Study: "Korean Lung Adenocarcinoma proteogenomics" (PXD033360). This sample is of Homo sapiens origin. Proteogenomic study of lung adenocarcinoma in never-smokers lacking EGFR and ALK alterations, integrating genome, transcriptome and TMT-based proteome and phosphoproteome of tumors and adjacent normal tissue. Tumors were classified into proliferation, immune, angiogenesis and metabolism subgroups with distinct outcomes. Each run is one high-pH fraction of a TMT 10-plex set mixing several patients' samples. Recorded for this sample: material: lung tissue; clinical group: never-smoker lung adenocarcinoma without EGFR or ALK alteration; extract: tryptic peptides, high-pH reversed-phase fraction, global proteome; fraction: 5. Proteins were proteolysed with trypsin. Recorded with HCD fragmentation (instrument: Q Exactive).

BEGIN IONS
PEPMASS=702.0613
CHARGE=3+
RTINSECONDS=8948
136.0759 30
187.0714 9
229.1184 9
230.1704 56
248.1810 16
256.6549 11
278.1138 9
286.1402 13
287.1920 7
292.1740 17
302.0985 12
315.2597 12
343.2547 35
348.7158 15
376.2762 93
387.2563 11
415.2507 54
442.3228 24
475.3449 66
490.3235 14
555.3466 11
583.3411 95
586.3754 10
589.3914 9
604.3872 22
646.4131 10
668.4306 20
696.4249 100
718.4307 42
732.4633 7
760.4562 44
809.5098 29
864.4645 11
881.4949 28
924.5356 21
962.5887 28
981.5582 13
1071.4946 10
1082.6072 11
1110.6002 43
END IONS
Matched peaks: 376.2762 [y1], 475.3449 [y2], 604.3872 [y3], 718.4307 [y4], 881.4949 [y5], 287.1920 [b1], 415.2507 [b2], 583.3411 [b4], 696.4249 [b5], 809.5098 [b6], 924.5356 [b7], 981.5582 [b8], 1110.6002 [b9], 586.3754 [y3-H2O], 864.4645 [y5-NH3], 387.2563 [a2], 555.3466 [a4], 668.4306 [a5], 1082.6072 [a9], 187.0714 [GE internal], 229.1184 [ID internal], 278.1138 [YN internal], 286.1402 [IDG internal], 302.0985 [DGE internal], 136.0759 [immonium Y], 230.1704 [cleaved tag]
Proposed peptide: (+229.16)-GQPAIIDGELYNEVK(+229.16)
Match confidence: 0.99
Formula: C89[13C]8H156N20[15N]2O29; Monoisotopic mass: 2103.1618 Da; Mass error: +0.1 ppm; Intensity explained: 77%; From protein: Nuclear migration protein nudC (NUDC, Q9Y266); Location: 213-227; Taxon: Homo sapiens